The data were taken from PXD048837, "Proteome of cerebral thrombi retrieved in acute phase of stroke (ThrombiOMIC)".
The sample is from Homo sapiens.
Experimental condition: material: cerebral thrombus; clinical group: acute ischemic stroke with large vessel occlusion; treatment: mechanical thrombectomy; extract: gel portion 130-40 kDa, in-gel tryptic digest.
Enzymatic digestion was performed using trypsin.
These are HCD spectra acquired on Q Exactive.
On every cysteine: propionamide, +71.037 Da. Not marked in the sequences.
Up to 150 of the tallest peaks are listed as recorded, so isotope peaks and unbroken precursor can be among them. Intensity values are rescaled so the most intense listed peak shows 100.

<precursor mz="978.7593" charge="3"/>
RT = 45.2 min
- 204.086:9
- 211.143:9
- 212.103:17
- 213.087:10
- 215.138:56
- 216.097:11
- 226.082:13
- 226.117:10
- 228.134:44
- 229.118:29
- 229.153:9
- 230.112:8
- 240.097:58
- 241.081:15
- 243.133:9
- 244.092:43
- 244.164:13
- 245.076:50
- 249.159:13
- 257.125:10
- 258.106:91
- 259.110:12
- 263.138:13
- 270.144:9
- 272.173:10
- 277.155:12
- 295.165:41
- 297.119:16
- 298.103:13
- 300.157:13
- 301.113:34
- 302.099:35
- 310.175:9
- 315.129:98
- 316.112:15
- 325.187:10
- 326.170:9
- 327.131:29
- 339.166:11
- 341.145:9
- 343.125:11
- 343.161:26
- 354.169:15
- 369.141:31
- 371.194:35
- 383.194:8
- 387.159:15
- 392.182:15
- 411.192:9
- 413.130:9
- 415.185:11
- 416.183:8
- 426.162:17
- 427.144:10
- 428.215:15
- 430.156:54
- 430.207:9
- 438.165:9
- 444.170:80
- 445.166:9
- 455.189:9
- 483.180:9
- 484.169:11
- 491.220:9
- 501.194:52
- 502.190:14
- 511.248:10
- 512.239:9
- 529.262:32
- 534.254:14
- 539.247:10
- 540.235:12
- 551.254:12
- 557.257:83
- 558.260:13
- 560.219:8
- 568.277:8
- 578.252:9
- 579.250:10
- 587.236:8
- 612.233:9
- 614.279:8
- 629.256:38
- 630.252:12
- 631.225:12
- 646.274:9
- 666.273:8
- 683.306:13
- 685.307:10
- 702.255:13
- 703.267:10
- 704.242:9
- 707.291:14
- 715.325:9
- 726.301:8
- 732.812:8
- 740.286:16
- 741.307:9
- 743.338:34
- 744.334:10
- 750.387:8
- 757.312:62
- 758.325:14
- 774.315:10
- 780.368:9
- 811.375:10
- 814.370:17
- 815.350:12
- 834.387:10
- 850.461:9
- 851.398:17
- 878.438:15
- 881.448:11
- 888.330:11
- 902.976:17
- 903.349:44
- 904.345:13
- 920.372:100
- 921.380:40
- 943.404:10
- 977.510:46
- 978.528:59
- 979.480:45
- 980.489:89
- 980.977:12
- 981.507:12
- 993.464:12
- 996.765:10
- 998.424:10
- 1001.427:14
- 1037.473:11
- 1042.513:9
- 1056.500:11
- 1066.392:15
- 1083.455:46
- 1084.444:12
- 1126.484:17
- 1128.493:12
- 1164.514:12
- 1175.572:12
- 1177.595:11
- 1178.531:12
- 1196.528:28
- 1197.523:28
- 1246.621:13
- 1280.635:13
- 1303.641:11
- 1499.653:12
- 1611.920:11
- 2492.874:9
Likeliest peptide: DANEAQQYYLDADEAEAWIGEQELY
Probability: 90%
Modified residues: none
Molecular formula: C129H180N30O49
Theoretical neutral mass: 2933.2515 Da
Mass error: +1.5 ppm
Matched intensity: 33%
Backbone bonds with an ion: 8 of 24
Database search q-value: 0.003
Protein: Spectrin beta chain, erythrocytic (SPTB, P11277)
Position in protein: 1582-1606
Organism: Homo sapiens
Residues the ladder does not order: D1-N3, Y9-L10, D11-E23, L24-Y25
Marked peaks: 277.155 y2-H2O, 295.165 y2, 297.119 ANE-H2O internal, 298.103 ADE-H2O internal, 300.157 LDA internal, 301.113 b3, 302.099 DAD internal, 315.129 ANE internal, 316.112 ADE internal, 371.194 QEL internal, 392.182 YLD internal, 413.130 b4-NH3, 415.185 LDAD internal, 428.215 IGEQ internal, 430.156 b4, 444.170 GEQE internal, 455.189 QYY internal, 483.180 b5-H2O, 484.169 b5-NH3, 501.194 b5, 534.254 y4-H2O, 568.277 QYYL internal, 629.256 b6, 740.286 b7-NH3, 757.312 b7, 834.387 y7-NH3, 903.349 b8-NH3, 904.345 b8-NH3 isotope, 920.372 b8, 921.380 b8 isotope, 1196.528 b10, 1197.523 b10 isotope